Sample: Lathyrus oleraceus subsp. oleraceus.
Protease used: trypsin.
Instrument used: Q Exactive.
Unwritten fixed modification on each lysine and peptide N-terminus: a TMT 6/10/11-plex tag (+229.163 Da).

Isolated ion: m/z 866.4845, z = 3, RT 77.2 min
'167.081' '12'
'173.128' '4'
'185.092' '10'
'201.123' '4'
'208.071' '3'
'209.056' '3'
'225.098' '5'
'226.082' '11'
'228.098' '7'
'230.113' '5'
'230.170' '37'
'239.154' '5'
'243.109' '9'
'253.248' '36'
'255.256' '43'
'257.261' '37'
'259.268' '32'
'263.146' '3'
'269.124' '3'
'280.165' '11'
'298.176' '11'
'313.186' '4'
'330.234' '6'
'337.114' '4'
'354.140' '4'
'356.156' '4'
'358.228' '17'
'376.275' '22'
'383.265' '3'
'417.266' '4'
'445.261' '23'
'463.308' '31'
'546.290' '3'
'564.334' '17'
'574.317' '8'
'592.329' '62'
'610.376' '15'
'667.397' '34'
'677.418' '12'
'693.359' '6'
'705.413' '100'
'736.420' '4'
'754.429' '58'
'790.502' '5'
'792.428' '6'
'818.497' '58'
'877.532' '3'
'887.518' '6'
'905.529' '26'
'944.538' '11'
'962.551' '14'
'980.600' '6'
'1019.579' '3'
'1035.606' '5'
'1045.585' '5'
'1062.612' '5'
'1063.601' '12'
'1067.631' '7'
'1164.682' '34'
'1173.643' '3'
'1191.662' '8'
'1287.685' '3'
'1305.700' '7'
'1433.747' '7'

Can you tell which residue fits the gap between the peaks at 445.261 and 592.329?
The spacing comes out at 147.068. That corresponds to phenylalanine (F), residue mass 147.068.

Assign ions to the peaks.
y1 +K 376.28, y2 +S 463.31, y3 +F 610.38, y4 +G 667.40, y5 +S 754.43, y7 +LL 980.60, y8 +S 1067.63, y9 +P 1164.68, b1 +Q 358.23, b2 +S 445.26, b3 +F 592.33, b4 +L 705.41, b5 +L 818.50, b6 +S 905.53, b7 +G 962.55, b8 +T 1063.60, b9 +Q 1191.66, b10 +N 1305.70, b11 +Q 1433.75, y5-H2O 736.42, b3-H2O 574.32, b6-H2O 887.52, b7-H2O 944.54, b8-H2O 1045.59, b9-H2O 1173.64, b10-H2O 1287.69, a1 330.23, a2 417.27, a3 564.33, a4 677.42, a5 790.50, a6 877.53, a8 1035.61, int(PS-H2O) 167.08, int(LS-CO) 173.13, int(PS) 185.09, int(LS) 201.12, int(TQ) 230.11, int(QN) 243.11, int(PSL-H2O) 280.17, int(PSL) 298.18, intact tag 230.17

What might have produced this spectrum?
QSFLLSGTQNQPSLLSGFSK
Confidence: near certain